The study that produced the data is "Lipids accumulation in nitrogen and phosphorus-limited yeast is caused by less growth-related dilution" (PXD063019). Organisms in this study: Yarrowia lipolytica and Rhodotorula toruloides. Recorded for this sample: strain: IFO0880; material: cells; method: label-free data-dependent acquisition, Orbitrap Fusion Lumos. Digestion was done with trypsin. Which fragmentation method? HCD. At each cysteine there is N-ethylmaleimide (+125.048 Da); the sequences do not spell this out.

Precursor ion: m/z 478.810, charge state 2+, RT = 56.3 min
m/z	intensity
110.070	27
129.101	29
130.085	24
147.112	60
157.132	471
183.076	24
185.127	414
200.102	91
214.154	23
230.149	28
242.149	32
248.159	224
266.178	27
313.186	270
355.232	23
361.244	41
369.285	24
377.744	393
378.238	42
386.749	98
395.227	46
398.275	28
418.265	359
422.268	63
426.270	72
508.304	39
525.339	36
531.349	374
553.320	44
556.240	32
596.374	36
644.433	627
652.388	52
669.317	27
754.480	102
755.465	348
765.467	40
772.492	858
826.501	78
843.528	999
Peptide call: IAQLLGITK
ID confidence: 0.99
Alternatives: none
Mods: none | Chemical formula: C44H81N11O12 | Calculated mass: 955.6066 Da | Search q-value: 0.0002 | Measured neutral mass: 955.605 Da | Order not shown by the fragments: none
Assigned peaks:
129.101  y1-H2O
130.085  y1-NH3
147.112  y1
157.132  a2
185.127  b2
200.102  internal AQ
214.154  internal QL-CO
230.149  y2-H2O
242.149  internal QL
248.159  y2
266.178  y5 2+
313.186  b3
355.232  internal QLL
361.244  y3
377.744  y7-H2O 2+
378.238  y7-NH3 2+
386.749  y7 2+
398.275  a4
418.265  y4
422.268  y8 2+
426.270  b4
531.349  y5
596.374  b6
644.433  y6
754.480  y7-H2O
755.465  y7-NH3
772.492  y7
826.501  y8-NH3
843.528  y8